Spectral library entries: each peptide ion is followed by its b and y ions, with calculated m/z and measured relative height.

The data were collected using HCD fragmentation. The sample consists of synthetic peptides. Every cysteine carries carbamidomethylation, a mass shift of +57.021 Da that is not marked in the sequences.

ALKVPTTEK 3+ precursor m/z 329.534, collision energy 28
147.1128|49 [y1]
185.1284|19 [b2]
189.1052|3 [y3(2+)]
206.6496|1 [b4(2+)]
255.1759|2 [b5(2+)]
276.1554|26 [y2]
288.1554|23 [y5(2+)]
305.6998|1 [b6(2+)]
313.2234|17 [b3]
337.6896|1 [y6(2+)]
377.2031|68 [y3]
401.7371|14 [y7(2+)]
412.2918|78 [b4]
458.2791|4 [y8(2+)]
478.2508|38 [y4]
509.3446|5 [b5]
575.3035|100 [y5]
610.3923|1 [b6]
674.3719|31 [y6]
802.4669|3 [y7]

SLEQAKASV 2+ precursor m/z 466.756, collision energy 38
118.0863|43 [y1]
201.1234|100 [b2]
205.1183|36 [y2]
302.1767|5 [y6(2+)]
330.1660|12 [b3]
404.2504|72 [y4]
475.2875|56 [y5]
603.3461|9 [y6]
728.3937|6 [b7]
732.3887|18 [y7]

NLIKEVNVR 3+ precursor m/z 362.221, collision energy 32
175.1190|100 [y1]
228.1343|6 [b2]
274.1874|35 [y2]
372.7218|29 [y6(2+)]
388.2303|40 [y3]
487.2987|25 [y4]
616.3413|58 [y5]
744.4363|25 [y6]